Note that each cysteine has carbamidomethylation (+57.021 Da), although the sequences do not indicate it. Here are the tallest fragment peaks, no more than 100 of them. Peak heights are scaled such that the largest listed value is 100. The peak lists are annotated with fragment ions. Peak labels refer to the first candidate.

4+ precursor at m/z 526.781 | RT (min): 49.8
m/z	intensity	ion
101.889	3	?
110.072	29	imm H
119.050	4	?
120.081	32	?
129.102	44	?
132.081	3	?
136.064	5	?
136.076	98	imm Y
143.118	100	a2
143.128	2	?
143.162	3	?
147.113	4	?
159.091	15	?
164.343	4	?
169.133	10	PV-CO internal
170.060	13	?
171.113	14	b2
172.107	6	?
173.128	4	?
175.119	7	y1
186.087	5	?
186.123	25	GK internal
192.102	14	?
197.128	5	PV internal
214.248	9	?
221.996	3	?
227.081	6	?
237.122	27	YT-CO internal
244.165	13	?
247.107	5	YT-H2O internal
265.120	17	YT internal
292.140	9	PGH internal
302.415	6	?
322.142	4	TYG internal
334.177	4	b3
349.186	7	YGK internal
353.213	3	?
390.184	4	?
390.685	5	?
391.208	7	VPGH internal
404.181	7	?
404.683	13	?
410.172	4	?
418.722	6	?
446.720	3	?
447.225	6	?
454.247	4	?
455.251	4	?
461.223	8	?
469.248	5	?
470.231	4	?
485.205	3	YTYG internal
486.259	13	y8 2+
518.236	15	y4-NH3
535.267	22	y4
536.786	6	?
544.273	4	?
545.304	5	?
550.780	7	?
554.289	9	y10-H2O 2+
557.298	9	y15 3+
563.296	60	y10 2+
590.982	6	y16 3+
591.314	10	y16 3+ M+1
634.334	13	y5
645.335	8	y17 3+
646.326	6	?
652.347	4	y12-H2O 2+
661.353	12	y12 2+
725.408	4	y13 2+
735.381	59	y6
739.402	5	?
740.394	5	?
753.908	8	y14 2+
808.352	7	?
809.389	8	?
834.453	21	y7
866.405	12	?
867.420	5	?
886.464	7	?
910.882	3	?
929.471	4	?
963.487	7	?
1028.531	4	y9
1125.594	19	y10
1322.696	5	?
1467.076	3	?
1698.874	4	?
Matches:
#1 GLYTYGKPVPGHVTVSICR	secure, 99%
Modifications: only the fixed ones
Elemental formula: C95H150N26O26S
Matched intensity: 64%
Bonds covered: 14 of 18
Protein match: Alpha-2-macroglobulin (A2M, P01023)
Location: 252-270
Measured neutral mass: 2103.095 Da
Cleavage: one end was not made by the enzyme
Residues the ladder does not order: G1-L2, P8-V9, S16-C18

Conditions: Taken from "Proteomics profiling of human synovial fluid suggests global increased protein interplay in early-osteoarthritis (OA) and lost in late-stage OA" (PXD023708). The sample comes from Homo sapiens. Conditions of this sample: material: synovial fluid; clinical group: knee osteoarthritis. Proteolysis: trypsin. MS instrument: Q Exactive HF-X | fragmentation: HCD.